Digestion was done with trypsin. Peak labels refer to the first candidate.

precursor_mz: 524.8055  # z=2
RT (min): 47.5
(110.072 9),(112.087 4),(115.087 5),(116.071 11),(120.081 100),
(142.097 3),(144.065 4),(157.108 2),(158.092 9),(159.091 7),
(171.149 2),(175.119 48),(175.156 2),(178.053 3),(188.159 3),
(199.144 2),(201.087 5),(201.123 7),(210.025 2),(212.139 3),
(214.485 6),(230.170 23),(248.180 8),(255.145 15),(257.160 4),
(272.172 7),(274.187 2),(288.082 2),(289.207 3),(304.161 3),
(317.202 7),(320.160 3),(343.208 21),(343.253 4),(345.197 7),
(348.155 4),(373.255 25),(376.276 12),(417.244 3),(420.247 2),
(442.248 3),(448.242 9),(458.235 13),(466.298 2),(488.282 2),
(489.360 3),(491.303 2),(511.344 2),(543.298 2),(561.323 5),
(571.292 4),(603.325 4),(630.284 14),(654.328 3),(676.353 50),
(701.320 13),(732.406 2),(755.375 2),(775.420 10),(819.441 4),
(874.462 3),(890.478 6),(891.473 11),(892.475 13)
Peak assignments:
* 175.119 = y(1) +R
* 274.187 = y(2) +V
* 373.255 = y(3) +V
* 488.282 = y(4) +D
* 732.406 = y(6) +ML
* 317.202 = b(1) +[TMT6plex]-S
* 448.242 = b(2) +M
* 561.323 = b(3) +L
* 676.353 = b(4) +D
* 775.420 = b(5) +V
* 157.108 = y(1)-H2O
* 158.092 = y(1)-NH3
* 257.160 = y(2)-NH3
* 289.207 = a(1)
* 420.247 = a(2)
* 112.087 = imm R-NH3
* 230.170 = whole tag
Top candidate: [TMT6plex]-SMLDVVR - 99%
Mods: a TMT 6/10/11-plex tag on the N-terminus; Calculated monoisotopic mass: 1047.5950 Da; Precursor mass error: +1.4 ppm; Intensity explained: 36%; Observed mass: 1047.596 Da